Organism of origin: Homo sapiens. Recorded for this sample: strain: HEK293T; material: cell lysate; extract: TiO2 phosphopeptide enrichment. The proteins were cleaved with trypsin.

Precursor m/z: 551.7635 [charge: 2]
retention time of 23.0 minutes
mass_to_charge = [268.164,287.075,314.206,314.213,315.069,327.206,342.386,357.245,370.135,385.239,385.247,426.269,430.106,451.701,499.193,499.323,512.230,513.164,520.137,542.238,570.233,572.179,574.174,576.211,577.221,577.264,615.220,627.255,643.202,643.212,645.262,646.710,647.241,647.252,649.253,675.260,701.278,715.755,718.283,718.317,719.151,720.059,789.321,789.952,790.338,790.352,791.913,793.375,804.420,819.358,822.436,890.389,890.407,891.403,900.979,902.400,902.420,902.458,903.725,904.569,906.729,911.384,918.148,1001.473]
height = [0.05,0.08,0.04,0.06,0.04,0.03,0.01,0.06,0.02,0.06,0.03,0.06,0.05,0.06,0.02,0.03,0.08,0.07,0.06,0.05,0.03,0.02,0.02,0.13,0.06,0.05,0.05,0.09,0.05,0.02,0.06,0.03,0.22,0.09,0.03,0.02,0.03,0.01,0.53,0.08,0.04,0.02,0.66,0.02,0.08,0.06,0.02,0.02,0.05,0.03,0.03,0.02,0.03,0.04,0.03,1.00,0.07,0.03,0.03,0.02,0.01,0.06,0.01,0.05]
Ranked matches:
  TVLAAAY(ph)GEK, high, 99%
Elemental formula: C46H76N11O18P; Monoisotopic mass: 1101.5107 Da; Precursor mass error: +1.5 ppm; Explained intensity: 55%; Backbone bonds with an ion: 6 of 9; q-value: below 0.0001; Protein: HEAT repeat-containing protein 1 (HEATR1, Q9H583); Position in protein: 1427-1436
Peak labels:
b3 314.206
internal LAAA 327.206
b4 385.247
y8(2+) 451.701
y4 576.211
y5 647.241
y6 718.283
y7 789.321
y8 902.400
y9 1001.473